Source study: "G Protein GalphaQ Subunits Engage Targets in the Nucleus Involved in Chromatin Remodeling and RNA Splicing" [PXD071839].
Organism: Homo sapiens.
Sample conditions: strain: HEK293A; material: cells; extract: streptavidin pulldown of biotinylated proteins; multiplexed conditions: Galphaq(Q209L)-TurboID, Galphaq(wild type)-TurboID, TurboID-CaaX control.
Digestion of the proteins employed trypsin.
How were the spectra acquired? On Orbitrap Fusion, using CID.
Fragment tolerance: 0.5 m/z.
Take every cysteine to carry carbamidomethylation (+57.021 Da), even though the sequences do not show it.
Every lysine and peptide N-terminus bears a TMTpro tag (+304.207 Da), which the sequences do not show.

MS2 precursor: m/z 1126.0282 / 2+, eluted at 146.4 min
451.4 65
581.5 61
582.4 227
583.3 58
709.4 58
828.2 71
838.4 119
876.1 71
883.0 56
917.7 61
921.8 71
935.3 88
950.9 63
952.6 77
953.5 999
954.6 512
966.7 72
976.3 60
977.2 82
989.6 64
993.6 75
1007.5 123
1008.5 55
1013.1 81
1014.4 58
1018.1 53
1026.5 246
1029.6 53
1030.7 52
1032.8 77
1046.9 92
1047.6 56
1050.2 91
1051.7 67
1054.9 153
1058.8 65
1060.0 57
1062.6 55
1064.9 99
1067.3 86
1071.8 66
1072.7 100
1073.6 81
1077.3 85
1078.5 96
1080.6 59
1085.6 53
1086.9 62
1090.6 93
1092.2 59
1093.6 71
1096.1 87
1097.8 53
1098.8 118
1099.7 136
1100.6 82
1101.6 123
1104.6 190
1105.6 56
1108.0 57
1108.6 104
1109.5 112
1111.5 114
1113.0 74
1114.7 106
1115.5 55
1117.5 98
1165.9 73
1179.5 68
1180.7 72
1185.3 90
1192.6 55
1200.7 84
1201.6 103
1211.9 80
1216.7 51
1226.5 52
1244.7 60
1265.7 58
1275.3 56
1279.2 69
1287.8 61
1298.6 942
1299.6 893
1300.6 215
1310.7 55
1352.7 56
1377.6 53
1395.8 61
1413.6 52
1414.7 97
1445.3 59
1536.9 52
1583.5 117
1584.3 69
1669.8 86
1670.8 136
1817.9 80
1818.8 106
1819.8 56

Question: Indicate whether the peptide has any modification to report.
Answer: No, none.

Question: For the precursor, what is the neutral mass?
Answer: The value is 2250.042 Da, the product of (m/z − 1.00728) and 2.

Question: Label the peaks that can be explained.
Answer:
  581.5 b2
  582.4 y4
  583.3 y4 13C
  709.4 b3
  838.4 b4
  953.5 b5
  954.6 b5 13C
  1072.7 y8
  1073.6 y8 13C
  1179.5 b7
  1201.6 y9
  1298.6 y10
  1299.6 y10 13C
  1310.7 b8
  1536.9 b10-H2O
  1669.8 b11
  1670.8 y13
  1817.9 y14
  1818.8 y14 13C

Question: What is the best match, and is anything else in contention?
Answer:
- EFQEDPEMLMDLMYR | 0.99